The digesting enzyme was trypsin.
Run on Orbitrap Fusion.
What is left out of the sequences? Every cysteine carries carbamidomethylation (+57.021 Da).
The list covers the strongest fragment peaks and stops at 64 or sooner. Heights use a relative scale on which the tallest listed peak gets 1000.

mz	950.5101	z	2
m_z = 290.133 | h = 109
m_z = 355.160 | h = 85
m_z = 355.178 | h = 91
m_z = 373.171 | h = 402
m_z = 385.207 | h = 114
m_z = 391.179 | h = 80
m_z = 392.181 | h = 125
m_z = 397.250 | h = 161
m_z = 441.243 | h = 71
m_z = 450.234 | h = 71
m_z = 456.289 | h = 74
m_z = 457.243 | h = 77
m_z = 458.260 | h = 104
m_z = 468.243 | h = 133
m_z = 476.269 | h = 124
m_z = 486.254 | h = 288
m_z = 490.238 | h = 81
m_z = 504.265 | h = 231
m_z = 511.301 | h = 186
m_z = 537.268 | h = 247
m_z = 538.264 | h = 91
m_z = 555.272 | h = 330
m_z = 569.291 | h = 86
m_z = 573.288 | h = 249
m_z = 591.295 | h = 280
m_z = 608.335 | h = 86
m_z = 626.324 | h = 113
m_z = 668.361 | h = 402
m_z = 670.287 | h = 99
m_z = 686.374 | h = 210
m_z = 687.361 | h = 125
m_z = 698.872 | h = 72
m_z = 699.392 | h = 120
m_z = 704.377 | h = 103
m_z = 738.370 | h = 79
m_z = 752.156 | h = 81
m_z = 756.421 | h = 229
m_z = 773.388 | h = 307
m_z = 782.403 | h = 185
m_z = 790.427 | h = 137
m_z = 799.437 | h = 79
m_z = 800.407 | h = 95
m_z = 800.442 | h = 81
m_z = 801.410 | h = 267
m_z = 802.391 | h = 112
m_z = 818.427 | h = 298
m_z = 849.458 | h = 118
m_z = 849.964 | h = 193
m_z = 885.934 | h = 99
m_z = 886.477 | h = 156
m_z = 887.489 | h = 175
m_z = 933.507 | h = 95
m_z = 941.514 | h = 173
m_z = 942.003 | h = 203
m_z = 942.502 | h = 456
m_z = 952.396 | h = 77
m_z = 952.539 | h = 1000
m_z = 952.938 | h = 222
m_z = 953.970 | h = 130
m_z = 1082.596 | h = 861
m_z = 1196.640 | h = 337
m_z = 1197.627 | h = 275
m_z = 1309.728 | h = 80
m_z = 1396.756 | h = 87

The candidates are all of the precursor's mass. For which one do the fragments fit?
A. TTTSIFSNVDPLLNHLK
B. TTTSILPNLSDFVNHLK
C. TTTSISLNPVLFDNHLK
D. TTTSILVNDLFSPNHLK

Candidate C: TTTSISLNPVLFDNHLK.

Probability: 0.99
Ions assigned: 290.13 -> TTS internal, 373.17 -> b4-H2O+, 391.18 -> b4+, 397.25 -> y3+, 476.27 -> a5+, 486.25 -> b5-H2O+, 504.27 -> b5+, 511.30 -> y4+, 573.29 -> b6-H2O+, 591.30 -> b6+, 626.32 -> y5+, 686.37 -> b7-H2O+, 698.87 -> y12++, 704.38 -> b7+, 773.39 -> y6+, 790.43 -> y14-NH3++, 800.41 -> b8-H2O+, 801.41 -> b8-NH3+, 818.43 -> b8+, 849.46 -> y15++, 849.96 -> y15++ iso1, 886.48 -> y7+, 941.51 -> prec-H2O++, 942.00 -> prec-NH3++, 1082.60 -> y9+, 1196.64 -> y10+, 1309.73 -> y11+, 1396.76 -> y12+